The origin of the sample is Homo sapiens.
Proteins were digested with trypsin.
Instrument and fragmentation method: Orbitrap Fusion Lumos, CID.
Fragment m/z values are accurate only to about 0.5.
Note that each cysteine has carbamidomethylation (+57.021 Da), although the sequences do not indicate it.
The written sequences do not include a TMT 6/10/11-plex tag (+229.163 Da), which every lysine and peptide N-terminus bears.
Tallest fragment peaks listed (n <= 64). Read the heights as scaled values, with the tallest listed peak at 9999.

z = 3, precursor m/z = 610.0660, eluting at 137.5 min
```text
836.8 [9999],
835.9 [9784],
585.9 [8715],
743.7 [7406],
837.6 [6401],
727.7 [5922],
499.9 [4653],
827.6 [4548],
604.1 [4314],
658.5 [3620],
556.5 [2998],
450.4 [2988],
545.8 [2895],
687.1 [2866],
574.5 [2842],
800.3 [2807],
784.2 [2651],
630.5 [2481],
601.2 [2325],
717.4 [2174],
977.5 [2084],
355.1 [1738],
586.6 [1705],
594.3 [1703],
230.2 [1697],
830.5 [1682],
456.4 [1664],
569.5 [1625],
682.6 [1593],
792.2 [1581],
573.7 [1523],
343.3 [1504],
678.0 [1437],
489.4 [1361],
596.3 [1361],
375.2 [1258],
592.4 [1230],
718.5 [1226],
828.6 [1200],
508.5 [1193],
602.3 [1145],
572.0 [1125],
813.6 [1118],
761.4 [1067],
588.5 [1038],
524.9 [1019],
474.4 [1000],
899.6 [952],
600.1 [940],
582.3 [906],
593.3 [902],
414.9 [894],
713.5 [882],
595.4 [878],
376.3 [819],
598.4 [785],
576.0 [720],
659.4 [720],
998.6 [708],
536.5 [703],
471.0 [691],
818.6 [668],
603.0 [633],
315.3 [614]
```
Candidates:
1. ILLLMKPSVLSR - very high
PTMs: only the fixed ones; Chemical formula: C79[13C]8H156N18[15N]2O19S; Backbone bonds with an ion: 10 of 11; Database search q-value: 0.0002; From protein: Golgi-specific brefeldin A-resistance guanine nucleotide exchange factor 1 (GBF1, Q92538); Position in protein: 1227-1238; Organism: Homo sapiens; Precursor neutral mass: 1827.176 Da; Residues whose order the peaks leave open: P7-S8
Peak assignments:
```text
836.8 [9999] = n/a,
835.9 [9784] = n/a,
585.9 [8715] = b6++,
743.7 [7406] = y11++,
837.6 [6401] = n/a,
727.7 [5922] = b9++,
499.9 [4653] = n/a,
827.6 [4548] = b11++,
604.1 [4314] = precursor-H2O+++,
658.5 [3620] = y6+,
556.5 [2998] = n/a,
450.4 [2988] = n/a,
545.8 [2895] = n/a,
687.1 [2866] = y10++,
574.5 [2842] = n/a,
800.3 [2807] = n/a,
784.2 [2651] = b10++,
630.5 [2481] = y9++,
601.2 [2325] = n/a,
717.4 [2174] = n/a,
977.5 [2084] = n/a,
355.1 [1738] = n/a,
586.6 [1705] = n/a,
594.3 [1703] = n/a,
230.2 [1697] = n/a,
830.5 [1682] = n/a,
456.4 [1664] = b2+,
569.5 [1625] = b3+,
682.6 [1593] = b4+,
792.2 [1581] = n/a,
573.7 [1523] = y8++,
343.3 [1504] = b1+,
678.0 [1437] = b8++ or y10-H2O++,
489.4 [1361] = n/a,
596.3 [1361] = n/a,
375.2 [1258] = y3+,
592.4 [1230] = n/a,
718.5 [1226] = n/a,
828.6 [1200] = n/a,
508.5 [1193] = y7++,
602.3 [1145] = n/a,
572.0 [1125] = n/a,
813.6 [1118] = b5+,
761.4 [1067] = n/a,
588.5 [1038] = n/a,
524.9 [1019] = n/a,
474.4 [1000] = y4+,
899.6 [952] = n/a,
600.1 [940] = n/a,
582.3 [906] = n/a,
593.3 [902] = n/a,
414.9 [894] = n/a,
713.5 [882] = n/a,
595.4 [878] = n/a,
376.3 [819] = n/a,
598.4 [785] = n/a,
576.0 [720] = n/a,
659.4 [720] = y6+ iso1,
998.6 [708] = y7-NH3+,
536.5 [703] = n/a,
471.0 [691] = n/a,
818.6 [668] = b11-H2O++,
603.0 [633] = n/a,
315.3 [614] = a1+
```